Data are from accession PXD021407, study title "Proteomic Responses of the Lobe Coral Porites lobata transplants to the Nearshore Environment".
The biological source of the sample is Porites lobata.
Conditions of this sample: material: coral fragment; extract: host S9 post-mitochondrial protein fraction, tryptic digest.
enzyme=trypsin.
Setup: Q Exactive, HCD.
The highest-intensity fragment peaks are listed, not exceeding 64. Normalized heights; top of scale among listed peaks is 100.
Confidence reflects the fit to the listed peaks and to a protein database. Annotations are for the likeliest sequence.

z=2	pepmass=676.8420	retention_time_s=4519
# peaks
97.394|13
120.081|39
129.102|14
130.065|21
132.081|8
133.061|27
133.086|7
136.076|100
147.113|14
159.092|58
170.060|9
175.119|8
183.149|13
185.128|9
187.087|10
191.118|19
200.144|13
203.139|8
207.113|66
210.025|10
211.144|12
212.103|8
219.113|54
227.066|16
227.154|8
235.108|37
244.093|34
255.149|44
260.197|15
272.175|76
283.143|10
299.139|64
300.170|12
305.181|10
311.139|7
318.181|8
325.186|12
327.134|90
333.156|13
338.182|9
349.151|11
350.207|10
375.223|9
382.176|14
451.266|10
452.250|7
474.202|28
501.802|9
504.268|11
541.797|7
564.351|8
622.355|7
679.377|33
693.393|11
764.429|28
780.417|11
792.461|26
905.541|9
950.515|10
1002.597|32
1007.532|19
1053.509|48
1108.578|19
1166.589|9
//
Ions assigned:
ion	m/z
immonium Y	136.08
a2	272.18
immonium W	159.09
y9	1053.51
y2	260.20
y1-H2O	129.10
y1	147.11
b2	300.17
y4	504.27
y6	780.42
y10	1166.59
y3	375.22
Best match: WLGTDYLEDLK (0.99)
Modified residues: none | Formula: C63H93N13O20 | Monoisotopic mass: 1351.6660 Da | Bonds covered: 7 of 10 | Species: Porites lobata | Observed mass: 1351.669 Da | Residues whose order the peaks leave open: G3-D5, Y6-L7